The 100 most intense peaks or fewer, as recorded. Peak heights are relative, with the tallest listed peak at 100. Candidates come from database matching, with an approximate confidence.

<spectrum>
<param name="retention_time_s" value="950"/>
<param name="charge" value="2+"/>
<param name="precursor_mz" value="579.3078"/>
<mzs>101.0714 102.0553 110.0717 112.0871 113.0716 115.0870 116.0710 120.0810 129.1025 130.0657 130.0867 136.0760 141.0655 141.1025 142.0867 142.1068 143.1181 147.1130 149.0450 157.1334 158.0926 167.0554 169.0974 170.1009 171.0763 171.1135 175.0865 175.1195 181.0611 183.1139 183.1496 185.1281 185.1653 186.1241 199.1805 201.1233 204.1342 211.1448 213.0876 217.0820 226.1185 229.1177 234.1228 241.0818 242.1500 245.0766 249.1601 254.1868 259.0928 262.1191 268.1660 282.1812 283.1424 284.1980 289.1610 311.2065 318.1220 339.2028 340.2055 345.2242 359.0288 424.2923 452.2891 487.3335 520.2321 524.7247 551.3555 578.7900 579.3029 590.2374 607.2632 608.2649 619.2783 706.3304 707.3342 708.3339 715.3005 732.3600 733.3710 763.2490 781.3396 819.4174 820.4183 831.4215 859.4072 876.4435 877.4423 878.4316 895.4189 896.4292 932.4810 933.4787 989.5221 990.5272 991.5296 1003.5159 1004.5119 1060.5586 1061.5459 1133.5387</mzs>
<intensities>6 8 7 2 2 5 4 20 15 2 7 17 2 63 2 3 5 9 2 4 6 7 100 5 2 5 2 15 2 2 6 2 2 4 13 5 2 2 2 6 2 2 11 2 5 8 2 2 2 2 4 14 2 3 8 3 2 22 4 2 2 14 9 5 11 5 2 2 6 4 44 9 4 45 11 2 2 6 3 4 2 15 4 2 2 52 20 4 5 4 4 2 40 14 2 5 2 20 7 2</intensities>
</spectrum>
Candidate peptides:
#1 PALGLVSGQC[+57.0215]R - confident
Modifications: carbamidomethylation on C10; Elemental formula: C48H84N16O15S; Monoisotopic mass: 1156.6023 Da; Bond coverage: 8 of 10; From protein: Laminin subunit beta-2 (LAMB2, P55268); Protein's organism: Homo sapiens; Order not fixed by the main ion series: G8-C10
Identified fragments: {"175.12": "y1", "520.23": "y4", "607.26": "y5", "706.33": "y6", "819.42": "y7", "876.44": "y8", "989.52": "y9", "1060.56": "y10", "169.10": "b2", "282.18": "b3", "339.20": "b4", "452.29": "b5", "551.36": "b6", "158.09": "y1-NH3", "318.12": "y2-NH3", "590.24": "y5-NH3", "859.41": "y8-NH3", "141.10": "a2", "254.19": "a3", "311.21": "a4", "424.29": "a5", "143.12": "internal LG-CO", "157.13": "internal AL-CO", "171.11": "internal LG", "185.13": "internal AL", "242.15": "internal ALG", "284.20": "internal LGL", "101.07": "imm Q", "112.09": "imm R-NH3", "142.11": "a2+i", "170.10": "b2+i", "340.21": "b4+i", "608.26": "y5+i", "707.33": "y6+i", "708.33": "y6+2i", "820.42": "y7+i", "877.44": "y8+i", "990.53": "y9+i", "991.53": "y9+2i"}

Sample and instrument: Species sampled: Homo sapiens. Brain homogenized in SDS buffer, ultracentrifuged; pellet solubilized in formic acid; reduced, alkylated, trypsin digested; ERLIC (amine column) fractionation into ~26 fractions; nano C18 LC on Q Exactive, data-dependent HCD top10. Conditions of this sample: run type: fraction series; material: post-mortem brain tissue; clinical group: dementia; fraction: ERLIC fraction 12. Fragmentation mode: HCD.